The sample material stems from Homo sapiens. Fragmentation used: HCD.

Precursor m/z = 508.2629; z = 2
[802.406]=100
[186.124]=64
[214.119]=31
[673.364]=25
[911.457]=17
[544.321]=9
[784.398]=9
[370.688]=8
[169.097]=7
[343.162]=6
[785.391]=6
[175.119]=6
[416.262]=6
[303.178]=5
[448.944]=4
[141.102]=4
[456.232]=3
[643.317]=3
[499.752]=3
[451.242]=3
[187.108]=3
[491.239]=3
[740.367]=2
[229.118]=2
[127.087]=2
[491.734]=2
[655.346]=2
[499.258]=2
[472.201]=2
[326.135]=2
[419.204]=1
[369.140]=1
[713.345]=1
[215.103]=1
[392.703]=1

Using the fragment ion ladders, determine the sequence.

At charge 2+, a precursor m/z of 508.2629 gives a neutral mass of 1014.511 Da.

y ladder from the C-terminus, baseline water + proton = 19.018:
y1 175.119: +156.101 = R
y2 303.178: +128.059 = Q
y3 416.262: +113.084 = L/I
y4 544.321: +128.059 = Q
y5 673.364: +129.043 = E
y6 802.406: +129.042 = E
Subtract the last y ion from the whole peptide (MH+): 213.11 = a gap that fits G + R, or N + V (order open)

b ladder as read from the N-terminus, with a proton (1.007) as the base:
b2 214.119: +213.112 = a gap that fits G + R, or N + V (order open)
b3 343.162: +129.043 = E
b4 472.201: +129.039 = E
b6 713.345: +241.144 = a gap that fits L/I + Q (order open)
Taking water and the last b ion from MH+ leaves 284.16 = a gap that fits Q + R (order open)

These steps get as far as [gap 213.112]EEQLQR, leaving the gaps open. L stands for leucine or isoleucine, which have the same mass.

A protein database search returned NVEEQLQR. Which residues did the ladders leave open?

- NV: calculated 213.111, observed 213.112
Calculated mass 1014.509 Da; observed 1014.511 Da.

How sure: very high
Assignments: 802.406 y6, 186.124 a2, 214.119 b2, 673.364 y5, 544.321 y4, 784.398 y6-H2O, 343.162 b3, 175.119 y1, 416.262 y3, 303.178 y2, 499.752 precursor-NH3^2, 451.242 y7^2, 229.118 int(VE), 499.258 precursor-H2O^2, 472.201 b4, 326.135 b3-NH3, 713.345 b6, 392.703 y6-H2O^2